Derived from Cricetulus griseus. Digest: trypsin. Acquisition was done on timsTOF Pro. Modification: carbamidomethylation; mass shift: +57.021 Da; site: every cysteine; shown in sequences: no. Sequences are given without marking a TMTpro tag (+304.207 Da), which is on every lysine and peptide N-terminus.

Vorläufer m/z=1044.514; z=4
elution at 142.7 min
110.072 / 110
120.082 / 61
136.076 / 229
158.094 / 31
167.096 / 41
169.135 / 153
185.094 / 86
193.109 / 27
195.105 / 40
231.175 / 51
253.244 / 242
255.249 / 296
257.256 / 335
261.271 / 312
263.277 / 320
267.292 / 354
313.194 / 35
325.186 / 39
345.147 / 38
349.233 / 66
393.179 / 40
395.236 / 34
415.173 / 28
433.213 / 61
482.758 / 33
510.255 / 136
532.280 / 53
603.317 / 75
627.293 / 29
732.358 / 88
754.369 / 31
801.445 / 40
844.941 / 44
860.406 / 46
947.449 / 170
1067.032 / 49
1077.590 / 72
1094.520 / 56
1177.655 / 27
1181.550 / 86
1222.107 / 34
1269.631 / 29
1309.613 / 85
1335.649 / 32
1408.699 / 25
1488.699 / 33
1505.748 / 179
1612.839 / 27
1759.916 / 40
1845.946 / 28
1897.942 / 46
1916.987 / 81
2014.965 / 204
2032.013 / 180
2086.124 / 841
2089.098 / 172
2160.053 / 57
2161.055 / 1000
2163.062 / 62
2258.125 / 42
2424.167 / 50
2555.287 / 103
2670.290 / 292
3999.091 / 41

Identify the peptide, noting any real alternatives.
SPPSAGYLVMVSHGASADEPPSLDPVQSFSQEAVNSGR (99%)

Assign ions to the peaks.
433.213 is y(4); 532.280 is y(5); 603.317 is y(6); 732.358 is y(7); 860.406 is y(8); 947.449 is y(9); 1094.520 is y(10); 1181.550 is y(11); 1309.613 is y(12); 1408.699 is y(13); 1505.748 is y(14); 2014.965 is y(19); 801.445 is b(6); 1077.590 is b(8); 1845.946 is b(16); 1916.987 is b(17); 2032.013 is b(18); 2161.055 is b(19); 2258.125 is b(20); 2555.287 is b(23); 2670.290 is b(24); 1335.649 is b(24)++; 158.094 is y(1)-NH3; 1488.699 is y(14)-NH3; 1612.839 is b(13)-H2O; 2424.167 is b(22)-H2O; 325.186 is int. PVQ; 510.255 is int. PPSLD; 110.072 is imm. H; 120.082 is imm. F; 136.076 is imm. Y

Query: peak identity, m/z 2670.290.
mz=2670.290; ion=b(24); description=the first 24 residues (SPPSAGYLVMVSHGASADEPPSLD), charge 1+